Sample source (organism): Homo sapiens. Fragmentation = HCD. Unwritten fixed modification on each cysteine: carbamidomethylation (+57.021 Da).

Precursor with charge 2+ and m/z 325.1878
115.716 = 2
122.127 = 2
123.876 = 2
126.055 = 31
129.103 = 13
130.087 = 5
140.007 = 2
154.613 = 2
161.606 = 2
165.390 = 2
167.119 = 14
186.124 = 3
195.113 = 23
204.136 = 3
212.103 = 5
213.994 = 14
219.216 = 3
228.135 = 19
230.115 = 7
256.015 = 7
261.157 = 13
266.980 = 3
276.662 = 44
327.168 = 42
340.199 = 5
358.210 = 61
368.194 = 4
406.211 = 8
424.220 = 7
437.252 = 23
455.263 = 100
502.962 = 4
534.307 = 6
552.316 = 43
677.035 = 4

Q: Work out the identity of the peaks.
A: y2+ +GK (204.136) | y3+ +G (261.157) | y4+ +P (358.210) | y5+ +P (455.263) | y5++ (228.135) | y6+ +P (552.316) | y6++ (276.662) | b2+ +PP (195.113) | y1-H2O+ (129.103) | y1-NH3+ (130.087) | y2-H2O+ (186.124) | y4-H2O+ (340.199) | a2+ (167.119) | internal PGG (212.103) | internal PPPGG (406.211)

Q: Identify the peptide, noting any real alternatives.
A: PPPPGGK
Confidence: confident
Other possibilities: -